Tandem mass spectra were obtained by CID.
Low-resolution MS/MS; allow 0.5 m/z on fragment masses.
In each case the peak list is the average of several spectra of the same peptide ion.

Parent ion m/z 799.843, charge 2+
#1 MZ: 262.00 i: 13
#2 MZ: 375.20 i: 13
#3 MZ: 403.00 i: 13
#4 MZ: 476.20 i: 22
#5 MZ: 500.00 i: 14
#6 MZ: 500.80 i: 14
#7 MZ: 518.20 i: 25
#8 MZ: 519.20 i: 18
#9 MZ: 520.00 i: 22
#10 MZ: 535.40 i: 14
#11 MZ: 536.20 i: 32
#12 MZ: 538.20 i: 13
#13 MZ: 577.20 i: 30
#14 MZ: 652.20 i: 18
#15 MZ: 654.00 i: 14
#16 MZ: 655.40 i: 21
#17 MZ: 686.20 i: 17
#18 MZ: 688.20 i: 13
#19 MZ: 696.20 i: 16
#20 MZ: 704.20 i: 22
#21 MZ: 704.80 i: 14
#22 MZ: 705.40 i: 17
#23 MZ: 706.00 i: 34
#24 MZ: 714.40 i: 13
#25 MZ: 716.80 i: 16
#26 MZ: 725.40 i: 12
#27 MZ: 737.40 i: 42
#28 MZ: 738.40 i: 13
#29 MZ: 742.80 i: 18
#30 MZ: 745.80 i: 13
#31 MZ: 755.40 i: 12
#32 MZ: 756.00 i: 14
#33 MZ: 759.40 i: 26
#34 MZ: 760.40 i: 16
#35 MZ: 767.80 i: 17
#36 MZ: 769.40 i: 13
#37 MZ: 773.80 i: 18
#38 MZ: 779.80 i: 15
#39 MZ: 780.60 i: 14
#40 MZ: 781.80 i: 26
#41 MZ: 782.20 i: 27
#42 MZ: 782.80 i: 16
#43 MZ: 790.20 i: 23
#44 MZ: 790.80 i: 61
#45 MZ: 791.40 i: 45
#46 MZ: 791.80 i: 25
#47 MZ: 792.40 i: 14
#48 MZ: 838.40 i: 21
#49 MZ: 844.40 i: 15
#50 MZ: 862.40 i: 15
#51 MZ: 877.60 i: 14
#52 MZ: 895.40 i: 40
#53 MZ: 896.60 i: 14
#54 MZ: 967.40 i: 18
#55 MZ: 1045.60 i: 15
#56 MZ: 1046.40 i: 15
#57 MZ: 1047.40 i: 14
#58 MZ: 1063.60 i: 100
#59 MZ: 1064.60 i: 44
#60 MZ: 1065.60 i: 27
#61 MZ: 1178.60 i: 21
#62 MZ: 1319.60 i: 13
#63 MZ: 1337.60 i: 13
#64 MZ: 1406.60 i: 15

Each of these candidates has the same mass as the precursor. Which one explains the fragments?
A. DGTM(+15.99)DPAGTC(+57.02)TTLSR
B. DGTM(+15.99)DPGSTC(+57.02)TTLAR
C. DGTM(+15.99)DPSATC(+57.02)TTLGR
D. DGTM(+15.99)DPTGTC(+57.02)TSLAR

Best fit: A

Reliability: 99%
Fragment assignments: 262.00: y2, 375.20: y3, 476.20: y4, 518.20: b5-H2O, 536.20: b5, 577.20: y5, 686.20: b7-H2O, 704.20: b7, 737.40: y6, 738.40: y6 isotope, 790.80: parent-H2O 2+, 838.40: y7, 844.40: b9-H2O, 862.40: b9, 895.40: y8, 896.60: y8 isotope, 1063.60: y10, 1064.60: y10 isotope, 1178.60: y11, 1319.60: b13-H2O, 1337.60: b13, 1406.60: b14-H2O